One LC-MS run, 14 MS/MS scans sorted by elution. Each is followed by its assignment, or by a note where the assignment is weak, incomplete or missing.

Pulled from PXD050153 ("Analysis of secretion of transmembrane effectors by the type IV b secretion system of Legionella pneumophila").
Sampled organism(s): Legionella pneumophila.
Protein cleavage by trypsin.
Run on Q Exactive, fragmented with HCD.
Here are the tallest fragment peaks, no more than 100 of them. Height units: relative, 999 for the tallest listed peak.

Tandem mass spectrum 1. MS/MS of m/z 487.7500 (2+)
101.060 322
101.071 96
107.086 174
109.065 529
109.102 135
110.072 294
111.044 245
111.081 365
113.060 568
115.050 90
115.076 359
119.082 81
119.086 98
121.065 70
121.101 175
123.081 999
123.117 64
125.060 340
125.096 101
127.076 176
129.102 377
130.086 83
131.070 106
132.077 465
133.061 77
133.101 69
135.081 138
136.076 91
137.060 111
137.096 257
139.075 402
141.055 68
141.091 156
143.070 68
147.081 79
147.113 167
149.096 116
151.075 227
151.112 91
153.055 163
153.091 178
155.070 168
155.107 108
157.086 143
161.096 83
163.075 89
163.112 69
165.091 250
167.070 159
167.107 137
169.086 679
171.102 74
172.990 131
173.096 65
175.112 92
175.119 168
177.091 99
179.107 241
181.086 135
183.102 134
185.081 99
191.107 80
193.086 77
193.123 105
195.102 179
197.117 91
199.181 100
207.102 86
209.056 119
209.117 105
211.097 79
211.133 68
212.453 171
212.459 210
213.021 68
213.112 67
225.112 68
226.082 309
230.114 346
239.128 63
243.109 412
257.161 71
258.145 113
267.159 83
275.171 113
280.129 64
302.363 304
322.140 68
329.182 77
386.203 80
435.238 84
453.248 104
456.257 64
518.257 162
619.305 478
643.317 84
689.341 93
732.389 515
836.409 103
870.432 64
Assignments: 101.071 imm. Q | 129.102 y1-H2O | 130.086 y1-NH3 | 147.113 y1 | 226.082 b2-NH3 | 243.109 b2 | 257.161 y2-H2O | 258.145 y2-NH3 | 275.171 y2 | 386.203 y3-H2O | 518.257 y4 | 619.305 y5 | 732.389 y6
Proposed sequence: NQLTNEQK (0.90)
Modifications: none
Share of listed intensity explained: 17%

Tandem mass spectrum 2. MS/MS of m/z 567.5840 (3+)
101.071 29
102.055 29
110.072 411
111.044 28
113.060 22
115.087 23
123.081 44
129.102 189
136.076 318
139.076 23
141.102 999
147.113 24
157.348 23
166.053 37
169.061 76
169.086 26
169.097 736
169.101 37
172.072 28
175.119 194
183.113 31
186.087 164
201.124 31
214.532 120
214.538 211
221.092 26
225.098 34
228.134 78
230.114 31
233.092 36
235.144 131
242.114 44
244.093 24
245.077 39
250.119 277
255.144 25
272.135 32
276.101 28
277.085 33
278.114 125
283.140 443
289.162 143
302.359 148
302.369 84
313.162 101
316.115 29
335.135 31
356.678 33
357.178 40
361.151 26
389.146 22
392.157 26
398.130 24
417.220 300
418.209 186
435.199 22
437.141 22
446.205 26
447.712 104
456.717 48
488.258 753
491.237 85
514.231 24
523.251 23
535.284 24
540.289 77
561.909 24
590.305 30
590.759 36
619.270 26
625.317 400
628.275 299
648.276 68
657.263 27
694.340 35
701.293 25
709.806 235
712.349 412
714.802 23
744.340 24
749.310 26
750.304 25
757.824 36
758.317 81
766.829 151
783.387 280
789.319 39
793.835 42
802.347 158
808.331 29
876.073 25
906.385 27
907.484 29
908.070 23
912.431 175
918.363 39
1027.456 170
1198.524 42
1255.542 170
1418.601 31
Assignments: -
Proposed sequence: no peptide assigned

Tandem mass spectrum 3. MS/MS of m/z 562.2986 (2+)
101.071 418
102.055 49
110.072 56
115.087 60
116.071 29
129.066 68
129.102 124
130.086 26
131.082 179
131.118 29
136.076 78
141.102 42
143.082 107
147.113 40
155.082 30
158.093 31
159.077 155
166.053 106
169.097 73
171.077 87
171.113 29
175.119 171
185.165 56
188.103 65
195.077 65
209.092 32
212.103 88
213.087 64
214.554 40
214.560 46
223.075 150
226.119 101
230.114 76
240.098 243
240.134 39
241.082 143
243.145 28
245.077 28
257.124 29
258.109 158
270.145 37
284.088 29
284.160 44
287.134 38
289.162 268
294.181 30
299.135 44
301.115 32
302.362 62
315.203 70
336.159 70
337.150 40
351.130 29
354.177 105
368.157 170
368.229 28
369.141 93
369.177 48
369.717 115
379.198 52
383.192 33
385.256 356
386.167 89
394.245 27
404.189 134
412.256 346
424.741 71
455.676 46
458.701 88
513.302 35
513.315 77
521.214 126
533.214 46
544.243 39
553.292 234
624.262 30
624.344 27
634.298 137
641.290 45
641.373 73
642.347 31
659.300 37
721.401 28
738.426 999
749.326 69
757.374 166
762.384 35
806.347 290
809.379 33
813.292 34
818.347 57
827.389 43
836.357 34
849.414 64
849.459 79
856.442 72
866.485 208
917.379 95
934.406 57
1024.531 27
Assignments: 101.071 a1 | 158.093 y1-NH3 | 175.119 y1 | 226.119 int. QP | 230.114 a2 | 240.098 b2-H2O | 241.082 b2-NH3 | 257.124 int. QQ | 258.109 b2 | 354.177 int. QPQ | 368.157 b3-H2O | 368.229 y3-NH3 | 369.141 b3-NH3 | 369.717 y6^2+ | 385.256 y3 | 386.167 b3 | 513.315 y4 | 553.292 prec-H2O^2+ | 624.344 y5-NH3 | 641.373 y5 | 721.401 y6-NH3 | 738.426 y6 | 849.459 y7-NH3 | 866.485 y7
Proposed sequence: QQ[Deamidated]QPQQPLR (0.55); Q[Deamidated]QQPQQPLR (0.45)

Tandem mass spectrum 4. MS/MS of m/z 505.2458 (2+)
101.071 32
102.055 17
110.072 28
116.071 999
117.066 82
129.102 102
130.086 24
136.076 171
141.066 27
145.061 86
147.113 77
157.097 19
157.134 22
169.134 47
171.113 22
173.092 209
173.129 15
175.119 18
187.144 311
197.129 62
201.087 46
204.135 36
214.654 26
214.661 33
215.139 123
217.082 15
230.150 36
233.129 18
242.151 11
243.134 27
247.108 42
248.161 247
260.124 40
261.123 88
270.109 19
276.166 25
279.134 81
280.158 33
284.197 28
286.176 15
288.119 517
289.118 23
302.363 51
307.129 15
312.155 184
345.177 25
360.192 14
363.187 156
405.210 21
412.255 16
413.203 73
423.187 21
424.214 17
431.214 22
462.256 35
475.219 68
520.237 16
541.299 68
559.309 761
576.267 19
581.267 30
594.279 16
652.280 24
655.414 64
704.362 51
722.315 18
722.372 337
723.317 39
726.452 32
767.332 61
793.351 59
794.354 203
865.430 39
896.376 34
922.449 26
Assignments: 117.066 a2 | 129.102 y1-H2O | 130.086 y1-NH3 | 136.076 imm. Y | 145.061 b2 | 147.113 y1 | 169.134 int. PV-CO | 173.092 int. GE[Methyl]-CO | 197.129 int. PV | 201.087 int. GE[Methyl] | 217.082 int. DT | 230.150 y2-H2O | 233.129 int. YP-CO | 248.161 y2 | 260.124 a3 | 261.123 int. YP | 270.109 b3-H2O | 279.134 int. E[Methyl]Y-CO | 280.158 y5^2+ | 288.119 b3 | 289.118 int. E[Methyl]Y-H2O | 307.129 int. E[Methyl]Y | 312.155 int. PVD | 345.177 y3-H2O | 360.192 int. YPV | 363.187 y3 | 413.203 int. PVDT | 424.214 y7-H2O^2+ | 462.256 y4 | 475.219 int. YPVD | 541.299 y5-H2O | 559.309 y5 | 704.362 y6-H2O | 722.372 y6 | 865.430 y7 | 922.449 y8
Proposed sequence: SGE[Methyl]YPVDTK (0.90)
Modifications: methylation on E3
Share of listed intensity explained: 60%

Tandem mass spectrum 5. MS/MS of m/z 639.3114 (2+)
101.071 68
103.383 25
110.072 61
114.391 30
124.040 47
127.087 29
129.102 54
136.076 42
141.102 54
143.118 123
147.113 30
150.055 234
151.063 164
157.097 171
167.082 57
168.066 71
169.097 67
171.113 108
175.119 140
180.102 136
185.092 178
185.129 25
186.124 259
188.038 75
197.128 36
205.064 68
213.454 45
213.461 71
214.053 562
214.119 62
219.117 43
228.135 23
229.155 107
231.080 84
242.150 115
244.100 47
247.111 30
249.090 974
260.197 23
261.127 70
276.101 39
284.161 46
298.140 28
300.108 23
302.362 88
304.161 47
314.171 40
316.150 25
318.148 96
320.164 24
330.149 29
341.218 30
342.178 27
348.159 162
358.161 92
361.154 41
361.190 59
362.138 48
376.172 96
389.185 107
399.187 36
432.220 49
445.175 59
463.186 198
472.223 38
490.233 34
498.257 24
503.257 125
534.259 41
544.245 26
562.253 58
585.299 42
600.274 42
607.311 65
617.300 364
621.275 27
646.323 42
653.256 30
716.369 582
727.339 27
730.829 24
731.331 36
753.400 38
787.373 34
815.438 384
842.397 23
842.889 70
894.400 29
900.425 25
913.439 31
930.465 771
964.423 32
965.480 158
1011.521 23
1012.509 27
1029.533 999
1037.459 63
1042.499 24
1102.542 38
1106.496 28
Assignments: 101.071 imm. Q | 175.119 y1 | 185.092 b2-CH4SO | 186.124 int. VN-CO | 214.119 int. VN | 219.117 int. M[Oxidation]V-CO | 231.080 b2-H2O | 247.111 int. M[Oxidation]V | 249.090 b2 | 284.161 b3-CH4SO | 304.161 y2 | 314.171 int. VDV | 320.164 a3 | 330.149 b3-H2O | 348.159 b3 | 362.138 int. M[Oxidation]VD | 399.187 b4-CH4SO | 432.220 y3 | 445.175 b4-H2O | 463.186 b4 | 498.257 b5-CH4SO | 503.257 y4 | 534.259 a5 | 544.245 b5-H2O | 562.253 b5 | 600.274 y5-NH3 | 607.311 prec-CH4SO^2+ | 617.300 y5 | 716.369 y6 | 815.438 y7 | 913.439 y8-NH3 | 930.465 y8 | 1011.521 y9-H2O | 1012.509 y9-NH3 | 1029.533 y9
Proposed sequence: TM[Oxidation]VDVVNAQQ[Deamidated]R (0.95)
Modifications: oxidation on M2 and deamidation on Q10
Share of listed intensity explained: 58%

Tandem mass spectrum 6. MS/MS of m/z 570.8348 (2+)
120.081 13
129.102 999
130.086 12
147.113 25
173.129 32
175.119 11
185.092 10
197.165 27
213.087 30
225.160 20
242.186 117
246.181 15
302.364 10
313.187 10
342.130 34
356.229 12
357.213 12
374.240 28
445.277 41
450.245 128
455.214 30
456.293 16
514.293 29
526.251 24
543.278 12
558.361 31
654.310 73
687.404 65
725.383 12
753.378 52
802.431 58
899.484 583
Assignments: 129.102 y1-H2O | 130.086 y1-NH3 | 147.113 y1 | 185.092 int. PD-CO | 213.087 int. PD | 225.160 b2-NH3 | 242.186 b2 | 246.181 y2 | 313.187 int. LAQ | 342.130 int. PDE | 356.229 y3-H2O | 357.213 y3-NH3 | 374.240 y3 | 445.277 y4 | 450.245 y8^2+ | 455.214 int. PDEL | 514.293 y9^2+ | 526.251 int. PDELA | 558.361 y5 | 654.310 int. PDELAQ | 687.404 y6 | 802.431 y7 | 899.484 y8
Proposed sequence: LKPDELAQVK (0.99)
Modifications: none
Share of listed intensity explained: 93%

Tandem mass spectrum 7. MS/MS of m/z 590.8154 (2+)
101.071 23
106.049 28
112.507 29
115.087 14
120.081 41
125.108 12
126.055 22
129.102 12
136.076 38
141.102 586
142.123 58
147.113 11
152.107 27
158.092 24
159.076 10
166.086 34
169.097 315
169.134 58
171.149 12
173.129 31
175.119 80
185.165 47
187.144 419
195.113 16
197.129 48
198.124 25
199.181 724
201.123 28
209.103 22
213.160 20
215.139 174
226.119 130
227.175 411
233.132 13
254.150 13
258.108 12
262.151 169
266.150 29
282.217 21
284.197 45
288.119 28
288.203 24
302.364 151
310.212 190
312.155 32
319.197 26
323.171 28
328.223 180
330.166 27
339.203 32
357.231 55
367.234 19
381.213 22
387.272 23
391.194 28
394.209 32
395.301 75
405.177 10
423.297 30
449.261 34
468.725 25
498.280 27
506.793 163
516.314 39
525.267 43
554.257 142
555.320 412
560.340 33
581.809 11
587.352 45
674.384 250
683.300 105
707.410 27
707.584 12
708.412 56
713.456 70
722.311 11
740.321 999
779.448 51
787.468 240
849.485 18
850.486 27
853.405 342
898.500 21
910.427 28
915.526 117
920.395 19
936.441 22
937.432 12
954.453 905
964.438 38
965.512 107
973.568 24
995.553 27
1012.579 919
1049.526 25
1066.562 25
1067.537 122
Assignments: 136.076 imm. Y | 158.092 y1-NH3 | 175.119 y1 | 187.144 int. LT-CO | 197.129 int. LT-H2O | 199.181 a2 | 215.139 int. LT | 227.175 b2 | 262.151 y2 | 310.212 b3-H2O | 328.223 b3 | 391.194 y3 | 423.297 b4-H2O | 468.725 y8-H2O^2+ | 525.267 y9-H2O^2+ | 554.257 y4 | 581.809 prec-H2O^2+ | 683.300 y5 | 722.311 y6-H2O | 740.321 y6 | 853.405 y7 | 936.441 y8-H2O | 937.432 y8-NH3 | 954.453 y8 | 1049.526 y9-H2O | 1067.537 y9
Proposed sequence: ILTIGEYESR (0.99)
Modifications: none
Share of listed intensity explained: 51%

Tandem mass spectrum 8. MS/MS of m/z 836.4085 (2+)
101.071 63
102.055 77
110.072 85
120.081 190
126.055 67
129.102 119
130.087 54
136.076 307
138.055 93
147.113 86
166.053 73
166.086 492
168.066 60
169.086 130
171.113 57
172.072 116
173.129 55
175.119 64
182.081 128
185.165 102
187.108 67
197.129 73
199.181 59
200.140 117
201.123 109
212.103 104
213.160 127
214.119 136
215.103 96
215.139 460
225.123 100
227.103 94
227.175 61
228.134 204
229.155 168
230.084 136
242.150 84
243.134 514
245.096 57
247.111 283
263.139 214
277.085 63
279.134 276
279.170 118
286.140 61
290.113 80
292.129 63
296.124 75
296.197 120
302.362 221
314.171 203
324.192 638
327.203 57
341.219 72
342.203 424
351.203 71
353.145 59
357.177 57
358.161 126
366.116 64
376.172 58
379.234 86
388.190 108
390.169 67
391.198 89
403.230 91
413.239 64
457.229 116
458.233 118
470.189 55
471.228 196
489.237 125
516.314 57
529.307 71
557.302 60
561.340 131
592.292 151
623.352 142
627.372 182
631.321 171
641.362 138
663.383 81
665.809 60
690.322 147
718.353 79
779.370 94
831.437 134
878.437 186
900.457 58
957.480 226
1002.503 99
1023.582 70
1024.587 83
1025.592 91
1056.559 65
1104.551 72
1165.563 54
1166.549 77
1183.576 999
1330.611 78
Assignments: 102.055 a1 | 110.072 imm. H | 136.076 imm. Y | 182.081 y1 | 215.139 a2 | 225.123 b2-H2O | 243.134 b2 | 296.124 y2 | 324.192 b3-H2O | 342.203 b3 | 353.145 y3 | 471.228 b4-H2O | 489.237 b4 | 592.292 y11^2+ | 631.321 int. PEGPLH | 665.809 y12^2+ | 690.322 y6 | 900.457 y8 | 957.480 y9 | 1165.563 y11-H2O | 1166.549 y11-NH3 | 1183.576 y11 | 1330.611 y12
Proposed sequence: EIVM[Oxidation]PEGPLHSIGNY (0.99)
Modifications: oxidation on M4
Share of listed intensity explained: 38%

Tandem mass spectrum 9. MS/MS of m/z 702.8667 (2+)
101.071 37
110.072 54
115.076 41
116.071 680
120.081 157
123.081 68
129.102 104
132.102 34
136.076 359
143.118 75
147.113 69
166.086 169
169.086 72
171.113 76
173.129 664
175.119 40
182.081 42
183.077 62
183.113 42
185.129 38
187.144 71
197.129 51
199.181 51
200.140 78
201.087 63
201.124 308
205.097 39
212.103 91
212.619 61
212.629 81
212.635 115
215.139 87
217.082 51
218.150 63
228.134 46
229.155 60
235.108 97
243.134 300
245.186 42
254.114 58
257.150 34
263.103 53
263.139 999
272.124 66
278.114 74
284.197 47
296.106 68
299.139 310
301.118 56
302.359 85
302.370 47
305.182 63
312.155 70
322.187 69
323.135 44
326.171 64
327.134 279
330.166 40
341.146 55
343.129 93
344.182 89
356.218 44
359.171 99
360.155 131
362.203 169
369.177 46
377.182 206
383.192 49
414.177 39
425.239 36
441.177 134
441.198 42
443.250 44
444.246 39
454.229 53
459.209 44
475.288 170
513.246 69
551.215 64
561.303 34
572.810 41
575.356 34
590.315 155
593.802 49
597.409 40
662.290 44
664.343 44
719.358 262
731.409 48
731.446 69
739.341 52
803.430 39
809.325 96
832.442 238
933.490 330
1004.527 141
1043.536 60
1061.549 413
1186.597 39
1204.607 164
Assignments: 129.102 y1-H2O | 147.113 y1 | 173.129 a2 | 183.113 b2-H2O | 200.140 y2-H2O | 201.124 b2 | 218.150 y2 | 254.114 int. E[Methyl]GA-H2O | 272.124 int. E[Methyl]GA | 305.182 y3 | 326.171 b3-H2O | 344.182 b3 | 362.203 y4 | 383.192 b4-H2O | 454.229 b5-H2O | 459.209 int. TLED | 475.288 y5 | 590.315 y6 | 593.802 y12-H2O^2+ | 719.358 y7 | 832.442 y8 | 933.490 y9 | 1004.527 y10 | 1043.536 b10 | 1061.549 y11 | 1186.597 y12-H2O | 1204.607 y12
Proposed sequence: SLE[Methyl]GATLEDLGSAK (0.90)
Modifications: methylation on E3
Share of listed intensity explained: 36%

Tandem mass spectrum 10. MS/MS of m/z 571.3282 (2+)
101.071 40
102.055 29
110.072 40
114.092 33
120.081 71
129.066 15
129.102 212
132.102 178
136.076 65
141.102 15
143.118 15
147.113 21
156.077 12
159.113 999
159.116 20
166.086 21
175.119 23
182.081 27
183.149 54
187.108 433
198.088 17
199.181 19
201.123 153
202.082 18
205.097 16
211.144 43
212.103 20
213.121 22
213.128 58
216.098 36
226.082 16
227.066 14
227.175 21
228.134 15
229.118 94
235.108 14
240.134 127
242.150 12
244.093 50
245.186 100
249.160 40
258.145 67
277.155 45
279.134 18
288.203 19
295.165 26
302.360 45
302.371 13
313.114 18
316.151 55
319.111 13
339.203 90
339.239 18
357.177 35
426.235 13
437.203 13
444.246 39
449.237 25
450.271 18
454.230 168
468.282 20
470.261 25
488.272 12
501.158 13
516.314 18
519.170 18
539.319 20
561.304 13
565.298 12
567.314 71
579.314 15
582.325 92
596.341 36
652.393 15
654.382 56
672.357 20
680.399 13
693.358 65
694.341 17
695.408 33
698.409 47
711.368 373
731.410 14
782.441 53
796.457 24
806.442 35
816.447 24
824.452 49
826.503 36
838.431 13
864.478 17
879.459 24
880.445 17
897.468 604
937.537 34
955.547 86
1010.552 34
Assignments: 101.071 imm. Q | 102.055 imm. E | 114.092 y1-H2O | 132.102 y1 | 159.113 a2 | 183.149 int. PI-CO | 187.108 b2 | 201.123 int. VE-CO | 211.144 int. PI | 216.098 int. QD-CO | 227.175 y2-H2O | 229.118 int. VE | 240.134 int. EK-H2O | 242.150 int. IQ | 244.093 int. QD | 245.186 y2 | 258.145 int. EK | 316.151 b3 | 339.203 int. PIQ | 339.239 int. KPI | 357.177 int. IQD | 426.235 b4-H2O | 444.246 b4 | 449.237 b8^2+ | 454.230 int. PIQD | 468.282 int. EKPI | 470.261 y4-H2O | 488.272 y4 | 567.314 int. PIQDL | 654.382 b6 | 680.399 y6-H2O | 698.409 y6 | 782.441 b7 | 826.503 y7 | 879.459 b8-H2O | 880.445 b8-NH3 | 897.468 b8 | 937.537 y8-H2O | 955.547 y8 | 1010.552 b9
Proposed sequence: SVEKPIQDLL (0.99)
Modifications: none
Share of listed intensity explained: 67%

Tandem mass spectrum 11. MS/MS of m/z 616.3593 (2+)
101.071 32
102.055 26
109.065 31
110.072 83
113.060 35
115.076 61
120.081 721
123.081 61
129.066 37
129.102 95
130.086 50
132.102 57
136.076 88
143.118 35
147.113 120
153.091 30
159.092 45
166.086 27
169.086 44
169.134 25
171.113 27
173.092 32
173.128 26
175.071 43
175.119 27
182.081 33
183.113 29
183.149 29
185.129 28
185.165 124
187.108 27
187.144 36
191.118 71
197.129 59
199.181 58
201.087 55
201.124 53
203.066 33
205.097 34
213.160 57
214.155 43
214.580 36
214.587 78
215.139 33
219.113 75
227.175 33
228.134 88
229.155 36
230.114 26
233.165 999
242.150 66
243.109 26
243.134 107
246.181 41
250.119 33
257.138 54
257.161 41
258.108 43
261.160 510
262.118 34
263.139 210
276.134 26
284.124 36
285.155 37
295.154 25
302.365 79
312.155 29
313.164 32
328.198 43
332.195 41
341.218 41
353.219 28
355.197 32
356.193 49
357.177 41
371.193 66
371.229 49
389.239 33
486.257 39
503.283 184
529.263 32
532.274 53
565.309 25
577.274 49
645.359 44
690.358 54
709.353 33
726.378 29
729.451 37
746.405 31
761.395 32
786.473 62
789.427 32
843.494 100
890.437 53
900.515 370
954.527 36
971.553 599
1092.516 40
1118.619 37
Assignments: 101.071 int. AG-CO | 120.081 imm. F | 129.066 int. AG | 129.102 y1-H2O | 130.086 y1-NH3 | 143.118 int. GI-CO | 147.113 y1 | 171.113 int. GI | 191.118 int. FA-CO | 199.181 int. II-CO | 215.139 int. E[Methyl]V-CO | 219.113 int. FA | 227.175 int. II | 228.134 int. IN | 229.155 y2-NH3 | 230.114 int. NE[Methyl]-CO | 233.165 a2 | 243.109 int. AGGG | 243.134 int. E[Methyl]V | 246.181 y2 | 258.108 int. NE[Methyl] | 261.160 b2 | 276.134 int. FAG | 285.155 int. GGGI | 332.195 b3 | 341.218 int. IIN | 357.177 int. NE[Methyl]V | 371.193 int. INE[Methyl] | 371.229 y3-H2O | 389.239 y3 | 486.257 y4-NH3 | 503.283 y4 | 729.451 y6 | 786.473 y7 | 843.494 y8 | 900.515 y9 | 954.527 y10-NH3 | 971.553 y10 | 1118.619 y11
Proposed sequence: LFAGGGIINE[Methyl]VK (0.90)
Modifications: methylation on E10
Share of listed intensity explained: 64%

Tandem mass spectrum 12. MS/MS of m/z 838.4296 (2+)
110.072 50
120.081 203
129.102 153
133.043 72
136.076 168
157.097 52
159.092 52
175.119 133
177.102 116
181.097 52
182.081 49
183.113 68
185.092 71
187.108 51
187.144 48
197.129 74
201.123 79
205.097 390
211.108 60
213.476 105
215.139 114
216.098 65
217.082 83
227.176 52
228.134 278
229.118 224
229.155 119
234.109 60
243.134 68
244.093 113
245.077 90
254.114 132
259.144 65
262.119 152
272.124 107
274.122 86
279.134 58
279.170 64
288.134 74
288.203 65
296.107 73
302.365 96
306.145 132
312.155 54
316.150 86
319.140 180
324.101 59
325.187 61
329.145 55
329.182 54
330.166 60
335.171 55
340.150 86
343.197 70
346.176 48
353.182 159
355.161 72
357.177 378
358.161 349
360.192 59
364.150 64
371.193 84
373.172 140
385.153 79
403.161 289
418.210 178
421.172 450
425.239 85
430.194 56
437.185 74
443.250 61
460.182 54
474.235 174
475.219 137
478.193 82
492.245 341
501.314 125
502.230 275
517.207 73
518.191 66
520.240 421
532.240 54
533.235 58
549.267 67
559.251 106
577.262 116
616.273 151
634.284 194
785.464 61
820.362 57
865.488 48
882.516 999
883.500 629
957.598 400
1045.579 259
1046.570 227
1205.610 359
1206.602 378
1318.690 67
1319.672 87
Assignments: 133.043 imm. C(cam) | 136.076 imm. Y | 175.119 y1 | 201.123 a2 | 211.108 b2-H2O | 229.118 b2 | 288.203 y2 | 330.166 a3 | 340.150 b3-H2O | 358.161 b3 | 385.153 int. EIC[Carbamidomethyl]-H2O | 403.161 int. EIC[Carbamidomethyl] | 437.185 int. IC[Carbamidomethyl]Y | 501.314 y4 | 518.191 int. N[Deamidated]EIC[Carbamidomethyl] | 785.464 y7 | 865.488 y8-NH3 | 882.516 y8 | 1045.579 y9 | 1205.610 y10 | 1318.690 y11
Proposed sequence: LN[Deamidated]EIC[Carbamidomethyl]YPGLNNVIR (0.85)
Modifications: deamidation on N2 and carbamidomethylation on C5
Share of listed intensity explained: 27%

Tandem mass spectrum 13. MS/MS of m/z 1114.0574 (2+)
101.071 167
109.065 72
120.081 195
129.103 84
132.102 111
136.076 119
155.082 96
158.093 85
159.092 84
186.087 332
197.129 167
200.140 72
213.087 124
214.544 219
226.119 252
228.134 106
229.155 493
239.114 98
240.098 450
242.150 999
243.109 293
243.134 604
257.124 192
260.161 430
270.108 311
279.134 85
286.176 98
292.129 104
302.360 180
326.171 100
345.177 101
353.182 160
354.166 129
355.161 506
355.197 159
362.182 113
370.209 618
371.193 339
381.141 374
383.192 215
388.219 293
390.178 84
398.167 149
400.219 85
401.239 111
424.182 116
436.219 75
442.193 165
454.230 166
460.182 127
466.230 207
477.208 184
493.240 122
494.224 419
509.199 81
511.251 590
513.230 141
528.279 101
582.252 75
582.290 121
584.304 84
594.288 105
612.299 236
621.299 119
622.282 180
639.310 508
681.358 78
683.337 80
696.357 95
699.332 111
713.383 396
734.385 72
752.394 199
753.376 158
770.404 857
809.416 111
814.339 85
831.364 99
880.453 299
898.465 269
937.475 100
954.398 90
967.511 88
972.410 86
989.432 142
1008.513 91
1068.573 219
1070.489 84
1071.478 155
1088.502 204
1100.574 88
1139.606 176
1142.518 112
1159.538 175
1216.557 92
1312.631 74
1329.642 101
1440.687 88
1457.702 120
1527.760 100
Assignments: 101.071 imm. Q | 120.081 imm. F | 132.102 y1 | 158.093 a2 | 186.087 b2 | 228.134 int. VAG | 242.150 y2-H2O | 243.109 b3 | 243.134 y2-NH3 | 260.161 y2 | 270.108 int. GPD | 292.129 int. GFS | 326.171 int. PDL | 355.161 int. PQE | 362.182 a4 | 370.209 y3-H2O | 371.193 y3-NH3 | 383.192 int. GPDL | 388.219 y3 | 390.178 b4 | 398.167 int. QGPD | 442.193 int. SPQE | 454.230 int. PDLQ | 460.182 b5-NH3 | 477.208 b5 | 513.230 int. PQESA | 582.290 int. PDLQQ | 612.299 int. PQESAV | 696.357 y6-NH3 | 713.383 y6 | 752.394 y7-H2O | 753.376 y7-NH3 | 770.404 y7 | 814.339 b8-NH3 | 831.364 b8 | 880.453 y8-H2O | 898.465 y8 | 972.410 b10-NH3 | 989.432 b10 | 1068.573 y10 | 1070.489 b11-H2O | 1071.478 b11-NH3 | 1088.502 b11 | 1139.606 y11 | 1142.518 b12-NH3 | 1159.538 b12 | 1216.557 b13 | 1329.642 b14 | 1440.687 b15-NH3 | 1457.702 b15
Proposed sequence: NAGFSPQESAVAGLQGPDLQQL (0.99)
Modifications: none
Share of listed intensity explained: 59%

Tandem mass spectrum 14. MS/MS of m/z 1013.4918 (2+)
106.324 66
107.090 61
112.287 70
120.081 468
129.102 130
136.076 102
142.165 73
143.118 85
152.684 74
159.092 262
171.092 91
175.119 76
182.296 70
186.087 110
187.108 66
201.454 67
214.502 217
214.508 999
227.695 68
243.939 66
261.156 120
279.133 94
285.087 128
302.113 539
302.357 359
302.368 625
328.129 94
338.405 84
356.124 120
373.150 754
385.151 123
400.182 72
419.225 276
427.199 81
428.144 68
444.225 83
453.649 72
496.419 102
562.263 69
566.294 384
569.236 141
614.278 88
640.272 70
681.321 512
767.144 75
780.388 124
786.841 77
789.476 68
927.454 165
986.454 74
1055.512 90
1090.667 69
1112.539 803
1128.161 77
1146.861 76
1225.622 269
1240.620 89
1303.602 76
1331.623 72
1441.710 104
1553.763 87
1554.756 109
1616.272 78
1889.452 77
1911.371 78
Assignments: 120.081 imm. F | 129.102 y1-H2O | 159.092 imm. W | 186.087 int. NA | 261.156 y2 | 302.113 b2 | 373.150 b3 | 419.225 y4 | 566.294 y5 | 681.321 y6 | 780.388 y7 | 927.454 y8 | 1055.512 y9 | 1112.539 y10 | 1225.622 y11
Proposed sequence: WDAINAELGQFVDFSANK isolated at M+1 (0.98)
Modifications: none
Share of listed intensity explained: 45%